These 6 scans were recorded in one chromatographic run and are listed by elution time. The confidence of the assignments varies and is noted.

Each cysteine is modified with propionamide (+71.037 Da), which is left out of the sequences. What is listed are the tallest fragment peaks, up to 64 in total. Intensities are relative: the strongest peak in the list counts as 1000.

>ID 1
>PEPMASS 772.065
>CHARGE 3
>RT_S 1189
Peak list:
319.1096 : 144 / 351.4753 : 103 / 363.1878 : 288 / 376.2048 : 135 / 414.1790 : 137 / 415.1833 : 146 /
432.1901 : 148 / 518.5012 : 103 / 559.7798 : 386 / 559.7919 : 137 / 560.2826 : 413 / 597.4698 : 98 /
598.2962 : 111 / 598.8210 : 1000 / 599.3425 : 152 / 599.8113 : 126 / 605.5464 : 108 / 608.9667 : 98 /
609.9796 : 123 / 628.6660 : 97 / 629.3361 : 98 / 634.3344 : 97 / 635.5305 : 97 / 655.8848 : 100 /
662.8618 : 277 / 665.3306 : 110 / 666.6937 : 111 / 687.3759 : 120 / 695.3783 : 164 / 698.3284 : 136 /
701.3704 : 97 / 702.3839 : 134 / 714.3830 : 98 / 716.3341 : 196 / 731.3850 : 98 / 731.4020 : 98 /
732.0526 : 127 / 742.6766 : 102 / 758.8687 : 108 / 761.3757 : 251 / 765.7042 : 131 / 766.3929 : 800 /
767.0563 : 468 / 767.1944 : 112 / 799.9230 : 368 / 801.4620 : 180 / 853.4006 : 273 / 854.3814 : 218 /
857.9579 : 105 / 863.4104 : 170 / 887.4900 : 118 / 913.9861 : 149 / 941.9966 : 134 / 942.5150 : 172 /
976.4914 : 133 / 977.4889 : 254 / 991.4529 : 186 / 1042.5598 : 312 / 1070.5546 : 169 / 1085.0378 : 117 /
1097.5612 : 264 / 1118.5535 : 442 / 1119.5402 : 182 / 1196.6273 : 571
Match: CGSLGNIHHKPGGGQVE(-18.01)VKSEK
Confidence in the match: medium, 70%
Competing matches: CGSLGNIHHKPGGGQVEVKS(-18.01)EK (very low, 10%); CGSLGNIHHKPGGGQVEVKSE(-18.01)K (very low, 5%); something unlisted (very low, 15%)
The doubt is over which residue is modified.
Annotation, taking the likeliest candidate: 598.8210 [y12^2], 766.3929 [precursor-NH3^3], 1196.6273 [y12], 1118.5535 [b10], 560.2826 [b10^2+i], 559.7798 [b10^2], 799.9230 [y15^2], 1042.5598 [y10], 363.1878 [y3], 662.8618 [y13^2], 853.4006 [b8], 716.3341 [b7], 1070.5546 [y21^2], 432.1901 [b4], 319.1096 [b3], 414.1790 [b4-H2O], 698.3284 [b7-H2O], 941.9966 [y18^2], 976.4914 [b19^2], 665.3306 [b13^2], 731.4020 [y14^2], 701.3704 [y6]

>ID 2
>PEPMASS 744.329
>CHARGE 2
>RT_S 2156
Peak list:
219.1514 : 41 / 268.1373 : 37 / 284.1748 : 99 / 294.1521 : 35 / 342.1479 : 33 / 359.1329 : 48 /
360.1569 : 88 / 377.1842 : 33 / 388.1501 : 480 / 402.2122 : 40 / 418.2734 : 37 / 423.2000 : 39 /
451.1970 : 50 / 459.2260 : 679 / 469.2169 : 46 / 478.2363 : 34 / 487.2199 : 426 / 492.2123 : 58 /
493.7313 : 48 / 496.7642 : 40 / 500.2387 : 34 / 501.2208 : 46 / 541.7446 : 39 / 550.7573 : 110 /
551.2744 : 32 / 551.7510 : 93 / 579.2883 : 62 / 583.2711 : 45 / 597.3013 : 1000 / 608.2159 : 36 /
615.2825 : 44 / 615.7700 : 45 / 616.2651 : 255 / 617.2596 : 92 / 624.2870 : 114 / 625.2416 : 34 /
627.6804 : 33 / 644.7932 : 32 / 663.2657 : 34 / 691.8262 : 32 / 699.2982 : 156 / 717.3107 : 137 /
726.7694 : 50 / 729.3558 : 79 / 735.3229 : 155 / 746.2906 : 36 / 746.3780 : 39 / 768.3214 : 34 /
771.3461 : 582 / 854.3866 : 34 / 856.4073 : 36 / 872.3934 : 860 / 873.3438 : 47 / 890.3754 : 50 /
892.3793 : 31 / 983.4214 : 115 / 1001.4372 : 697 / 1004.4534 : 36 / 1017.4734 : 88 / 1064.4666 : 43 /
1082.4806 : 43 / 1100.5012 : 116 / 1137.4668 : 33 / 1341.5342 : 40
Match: (-18.01)-EEFVETCPSEHK
Confidence in the match: medium, 75%
Competing matches: something unlisted (very low, 25%)
Annotation: 597.3013 [y5], 872.3934 [y7], 1001.4372 [y8], 459.2260 [a4], 771.3461 [y6], 388.1501 [b3], 487.2199 [b4], 616.2651 [b5], 699.2982 [b6-H2O], 735.3229 [precursor-H2O^2], 717.3107 [b6], 1100.5012 [y9], 983.4214 [y8-H2O], 624.2870 [y10^2], 550.7573 [y9^2], 284.1748 [y2], 360.1569 [a3], 579.2883 [y5-H2O], 492.2123 [y8-H2O^2], 451.1970 [internal PSEH], 873.3438 [b7-H2O], 501.2208 [y8^2], 615.7700 [y10-NH3^2], 615.2825 [y10-H2O^2], 1082.4806 [y9-H2O], 1341.5342 [b11], 541.7446 [y9-H2O^2], 854.3866 [y7-H2O], 500.2387 [y4]

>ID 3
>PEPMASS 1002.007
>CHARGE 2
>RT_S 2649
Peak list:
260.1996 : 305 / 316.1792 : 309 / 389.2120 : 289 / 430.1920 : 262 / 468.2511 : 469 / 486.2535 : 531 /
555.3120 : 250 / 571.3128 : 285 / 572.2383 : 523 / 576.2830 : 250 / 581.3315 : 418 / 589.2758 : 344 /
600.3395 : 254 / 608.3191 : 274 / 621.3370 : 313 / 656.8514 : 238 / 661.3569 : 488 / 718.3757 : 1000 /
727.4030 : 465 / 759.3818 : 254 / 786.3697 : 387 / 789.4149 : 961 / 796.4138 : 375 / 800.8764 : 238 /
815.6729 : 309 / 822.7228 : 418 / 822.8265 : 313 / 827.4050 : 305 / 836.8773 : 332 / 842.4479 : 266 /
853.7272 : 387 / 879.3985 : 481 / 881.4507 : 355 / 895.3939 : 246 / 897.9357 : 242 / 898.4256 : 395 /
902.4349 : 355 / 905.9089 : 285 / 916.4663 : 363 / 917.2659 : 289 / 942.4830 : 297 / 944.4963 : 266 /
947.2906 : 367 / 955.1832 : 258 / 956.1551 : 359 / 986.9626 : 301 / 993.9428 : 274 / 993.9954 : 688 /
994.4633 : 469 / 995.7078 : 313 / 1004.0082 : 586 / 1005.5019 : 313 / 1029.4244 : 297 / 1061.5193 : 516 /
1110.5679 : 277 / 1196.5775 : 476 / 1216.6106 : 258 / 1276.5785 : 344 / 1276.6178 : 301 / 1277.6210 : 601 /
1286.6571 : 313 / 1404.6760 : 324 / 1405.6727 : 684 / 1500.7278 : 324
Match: TAAELLQSQGSQAGGS(+27.99)QTLK
Confidence in the match: very low, 25%
Competing matches: TAAELLQSQGSQAGGSQT(+27.99)LK (very low, 10%); something unlisted (medium, 65%)
The doubt is over which residue is modified.
Annotation, taking the likeliest candidate: 718.3757 [y7], 789.4149 [y8], 486.2535 [b5], 1061.5193 [y11], 661.3569 [y6], 1196.5775 [b12-H2O], 468.2511 [b5-H2O], 727.4030 [b7], 581.3315 [b6-H2O], 796.4138 [b8-H2O], 1404.6760 [y14], 1500.7278 [y15-NH3], 260.1996 [y2], 1276.6178 [y13], 942.4830 [b9], 759.3818 [y15^2]

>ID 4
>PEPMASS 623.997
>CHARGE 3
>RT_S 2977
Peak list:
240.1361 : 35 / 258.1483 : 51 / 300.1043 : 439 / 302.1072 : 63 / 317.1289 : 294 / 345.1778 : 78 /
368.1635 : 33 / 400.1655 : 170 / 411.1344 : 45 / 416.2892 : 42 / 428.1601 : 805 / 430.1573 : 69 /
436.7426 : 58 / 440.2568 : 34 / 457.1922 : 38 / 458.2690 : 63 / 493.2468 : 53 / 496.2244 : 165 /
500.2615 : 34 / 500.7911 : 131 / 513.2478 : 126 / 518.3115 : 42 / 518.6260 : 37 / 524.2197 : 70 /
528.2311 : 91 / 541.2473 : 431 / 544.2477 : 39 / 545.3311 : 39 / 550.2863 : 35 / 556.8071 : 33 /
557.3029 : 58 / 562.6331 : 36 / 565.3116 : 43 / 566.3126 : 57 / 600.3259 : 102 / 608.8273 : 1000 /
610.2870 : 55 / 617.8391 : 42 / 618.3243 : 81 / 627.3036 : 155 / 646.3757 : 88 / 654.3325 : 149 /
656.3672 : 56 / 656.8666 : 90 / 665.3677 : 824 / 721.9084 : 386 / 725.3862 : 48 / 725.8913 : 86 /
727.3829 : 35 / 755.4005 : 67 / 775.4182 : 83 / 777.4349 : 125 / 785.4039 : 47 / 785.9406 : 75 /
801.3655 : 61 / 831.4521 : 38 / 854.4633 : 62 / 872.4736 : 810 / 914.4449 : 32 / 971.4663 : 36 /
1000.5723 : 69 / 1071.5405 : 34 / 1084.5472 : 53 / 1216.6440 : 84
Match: (-18.01)-EGMQLISEKPETEAVVK
Confidence in the match: medium, 75%
Competing matches: something unlisted (very low, 25%)
Annotation: 608.8273 [y11^2], 665.3677 [y12^2], 872.4736 [y8], 428.1601 [b4], 300.1043 [b3], 541.2473 [b5], 721.9084 [y13^2], 317.1289 [internal GMQ], 400.1655 [a4], 627.3036 [internal PETEAV], 654.3325 [b6], 500.7911 [y9^2], 513.2478 [a5], 777.4349 [y14-NH3^2], 528.2311 [internal PETEA], 656.8666 [y12-H2O^2+i], 646.3757 [y6], 1216.6440 [y11], 775.4182 [y7], 618.3243 [precursor-NH3^3], 345.1778 [internal SEK], 785.9406 [y14^2], 524.2197 [b5-NH3], 1000.5723 [y9], 854.4633 [y8-H2O], 436.7426 [y8^2], 656.3672 [y12-H2O^2], 258.1483 [internal EK], 411.1344 [b4-NH3], 565.3116 [y10^2], 416.2892 [y4], 545.3311 [y5], 457.1922 [internal PETE], 240.1361 [internal EK-H2O]

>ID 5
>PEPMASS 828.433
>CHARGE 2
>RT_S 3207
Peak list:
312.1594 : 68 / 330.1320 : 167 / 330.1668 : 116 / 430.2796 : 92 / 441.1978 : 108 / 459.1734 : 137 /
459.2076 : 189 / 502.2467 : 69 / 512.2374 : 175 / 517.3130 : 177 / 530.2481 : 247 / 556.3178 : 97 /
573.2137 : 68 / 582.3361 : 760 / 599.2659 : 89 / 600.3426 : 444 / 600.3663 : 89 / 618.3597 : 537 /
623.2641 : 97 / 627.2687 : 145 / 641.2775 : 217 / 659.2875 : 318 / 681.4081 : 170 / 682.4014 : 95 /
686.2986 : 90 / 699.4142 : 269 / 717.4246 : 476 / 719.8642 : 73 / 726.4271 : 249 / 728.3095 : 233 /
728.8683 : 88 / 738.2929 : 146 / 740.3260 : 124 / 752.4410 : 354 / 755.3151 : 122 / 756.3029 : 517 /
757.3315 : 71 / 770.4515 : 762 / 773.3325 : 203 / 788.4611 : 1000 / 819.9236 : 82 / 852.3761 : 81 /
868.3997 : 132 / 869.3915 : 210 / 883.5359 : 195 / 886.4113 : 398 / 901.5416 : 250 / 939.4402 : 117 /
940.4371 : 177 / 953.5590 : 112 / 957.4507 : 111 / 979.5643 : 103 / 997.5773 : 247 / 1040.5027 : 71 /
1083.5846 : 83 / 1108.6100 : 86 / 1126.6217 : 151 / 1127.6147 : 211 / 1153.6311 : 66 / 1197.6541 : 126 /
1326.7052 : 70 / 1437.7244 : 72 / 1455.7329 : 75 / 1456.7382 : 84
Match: TVEEAENIAVT(-18.01)SGVVR
Confidence in the match: fairly high, 85%
Competing matches: something unlisted (very low, 15%)
Molecular formula: C70H118N20O26 | Calculated mass: 1654.8526 Da
Annotation: 770.4515 [y8], 582.3361 [y6-H2O], 756.3029 [b7-NH3], 600.3426 [y6], 886.4113 [b8], 752.4410 [y8-H2O], 659.2875 [b6], 699.4142 [y7], 530.2481 [b5], 997.5773 [y10], 641.2775 [b6-H2O], 869.3915 [b8-NH3], 773.3325 [b7], 883.5359 [y9], 459.2076 [b4], 517.3130 [y5], 940.4371 [b9-NH3], 512.2374 [b5-H2O], 681.4081 [y7-H2O], 330.1320 [internal EEA], 1126.6217 [y11], 459.1734 [internal EEAE], 868.3997 [b8-H2O], 1197.6541 [y12], 755.3151 [b7-H2O], 939.4402 [b9-H2O], 330.1668 [b3], 957.4507 [b9], 441.1978 [b4-H2O], 979.5643 [y10-H2O], 430.2796 [y4], 1108.6100 [y11-H2O], 1456.7382 [y14+i], 819.9236 [precursor-NH3^2], 1455.7329 [y14], 719.8642 [y14-NH3^2], 1437.7244 [y14-H2O], 1326.7052 [y13], 502.2467 [a5], 312.1594 [b3-H2O]

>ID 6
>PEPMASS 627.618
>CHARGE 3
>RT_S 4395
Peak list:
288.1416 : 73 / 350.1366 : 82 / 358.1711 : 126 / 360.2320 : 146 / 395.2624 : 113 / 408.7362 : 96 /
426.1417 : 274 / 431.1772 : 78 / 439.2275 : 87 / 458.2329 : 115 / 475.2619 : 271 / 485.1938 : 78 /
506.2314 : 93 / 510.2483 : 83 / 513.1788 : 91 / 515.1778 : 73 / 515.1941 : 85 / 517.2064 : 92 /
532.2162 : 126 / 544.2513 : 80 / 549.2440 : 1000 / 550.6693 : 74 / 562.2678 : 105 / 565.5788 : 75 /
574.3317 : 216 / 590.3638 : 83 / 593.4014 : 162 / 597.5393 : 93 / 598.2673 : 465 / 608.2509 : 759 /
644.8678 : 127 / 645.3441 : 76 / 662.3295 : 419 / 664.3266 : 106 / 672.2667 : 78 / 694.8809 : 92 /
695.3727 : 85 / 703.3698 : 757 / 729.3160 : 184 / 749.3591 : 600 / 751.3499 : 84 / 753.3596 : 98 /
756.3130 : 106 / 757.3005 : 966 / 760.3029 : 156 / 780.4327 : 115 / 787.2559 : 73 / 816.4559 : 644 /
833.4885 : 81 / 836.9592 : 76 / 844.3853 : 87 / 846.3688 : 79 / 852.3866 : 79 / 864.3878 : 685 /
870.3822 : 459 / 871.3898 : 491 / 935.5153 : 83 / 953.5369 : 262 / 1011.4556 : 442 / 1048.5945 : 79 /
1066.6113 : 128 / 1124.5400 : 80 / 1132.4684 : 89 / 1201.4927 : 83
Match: (+27.99)-MHESLMLFDSICNNK
Confidence in the match: medium, 75%
Competing matches: something unlisted (very low, 25%)
Annotation: 549.2440 [y4], 757.3005 [b6], 608.2509 [b5-H2O], 864.3878 [y7], 749.3591 [y6], 871.3898 [b7+i], 870.3822 [b7], 1011.4556 [y8], 662.3295 [y5], 426.1417 [b3], 532.2162 [y4-NH3], 358.1711 [y3-NH3], 506.2314 [y8^2], 513.1788 [b4], 1201.4927 [b10-H2O], 350.1366 [internal FDS], 1124.5400 [y9], 846.3688 [y7-H2O]

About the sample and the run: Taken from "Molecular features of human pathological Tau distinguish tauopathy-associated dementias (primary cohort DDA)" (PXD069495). The sample was obtained from Homo sapiens. Proteolysis was carried out with trypsin. Source instrument: timsTOF Pro.